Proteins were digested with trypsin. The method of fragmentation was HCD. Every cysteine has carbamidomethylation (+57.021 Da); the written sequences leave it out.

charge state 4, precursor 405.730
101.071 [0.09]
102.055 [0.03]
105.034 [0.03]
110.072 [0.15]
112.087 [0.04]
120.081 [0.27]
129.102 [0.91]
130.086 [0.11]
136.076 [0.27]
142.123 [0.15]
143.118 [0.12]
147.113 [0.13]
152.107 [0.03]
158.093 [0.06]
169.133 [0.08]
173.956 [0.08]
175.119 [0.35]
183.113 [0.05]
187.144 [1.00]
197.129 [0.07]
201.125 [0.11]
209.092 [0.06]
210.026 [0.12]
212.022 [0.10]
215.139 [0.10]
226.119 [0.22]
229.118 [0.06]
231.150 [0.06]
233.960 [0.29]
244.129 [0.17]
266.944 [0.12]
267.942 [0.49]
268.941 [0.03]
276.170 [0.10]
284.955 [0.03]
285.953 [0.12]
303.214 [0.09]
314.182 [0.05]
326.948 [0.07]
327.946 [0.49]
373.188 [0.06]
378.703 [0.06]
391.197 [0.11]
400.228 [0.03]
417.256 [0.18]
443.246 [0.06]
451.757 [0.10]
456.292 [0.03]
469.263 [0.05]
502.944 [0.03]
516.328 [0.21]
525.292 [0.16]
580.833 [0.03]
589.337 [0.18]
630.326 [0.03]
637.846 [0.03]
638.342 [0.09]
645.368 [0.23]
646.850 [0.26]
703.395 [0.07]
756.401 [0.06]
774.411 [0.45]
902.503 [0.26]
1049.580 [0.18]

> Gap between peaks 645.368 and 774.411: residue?
The peaks are 129.043 apart, matching glutamate (E) with residue mass 129.043.

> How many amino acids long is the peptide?
13 residues long.

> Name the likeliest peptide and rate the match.
1. ITLDKFKEEVNKR, 90%

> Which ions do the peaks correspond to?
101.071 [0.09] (unassigned)
102.055 [0.03] (imm(E))
105.034 [0.03] (unassigned)
110.072 [0.15] (unassigned)
112.087 [0.04] (imm(R-NH3))
120.081 [0.27] (imm(F))
129.102 [0.91] (unassigned)
130.086 [0.11] (unassigned)
136.076 [0.27] (unassigned)
142.123 [0.15] (unassigned)
143.118 [0.12] (unassigned)
147.113 [0.13] (unassigned)
152.107 [0.03] (unassigned)
158.093 [0.06] (y1-NH3)
169.133 [0.08] (unassigned)
173.956 [0.08] (unassigned)
175.119 [0.35] (y1)
183.113 [0.05] (unassigned)
187.144 [1.00] (a2)
197.129 [0.07] (b2-H2O)
201.125 [0.11] (int(LD-CO))
209.092 [0.06] (unassigned)
210.026 [0.12] (unassigned)
212.022 [0.10] (unassigned)
215.139 [0.10] (b2)
226.119 [0.22] (unassigned)
229.118 [0.06] (int(LD))
231.150 [0.06] (unassigned)
233.960 [0.29] (unassigned)
244.129 [0.17] (int(DK))
266.944 [0.12] (unassigned)
267.942 [0.49] (unassigned)
268.941 [0.03] (unassigned)
276.170 [0.10] (int(KF))
284.955 [0.03] (unassigned)
285.953 [0.12] (unassigned)
303.214 [0.09] (y2)
314.182 [0.05] (y5-H2O 2+)
326.948 [0.07] (unassigned)
327.946 [0.49] (unassigned)
373.188 [0.06] (unassigned)
378.703 [0.06] (y6-H2O 2+)
391.197 [0.11] (int(DKF))
400.228 [0.03] (y3-NH3)
417.256 [0.18] (y3)
443.246 [0.06] (b4)
451.757 [0.10] (y7 2+)
456.292 [0.03] (unassigned)
469.263 [0.05] (y11 3+)
502.944 [0.03] (y12 3+)
516.328 [0.21] (y4)
525.292 [0.16] (y8 2+)
580.833 [0.03] (y9-NH3 2+)
589.337 [0.18] (y9 2+)
630.326 [0.03] (unassigned)
637.846 [0.03] (y10-H2O 2+)
638.342 [0.09] (y10-NH3 2+)
645.368 [0.23] (y5)
646.850 [0.26] (y10 2+)
703.395 [0.07] (y11 2+)
756.401 [0.06] (y6-H2O)
774.411 [0.45] (y6)
902.503 [0.26] (y7)
1049.580 [0.18] (y8)

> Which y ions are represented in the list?
y1, y2, y3, y4, y5, y6, y7, y8, y9, y10, y11 and y12.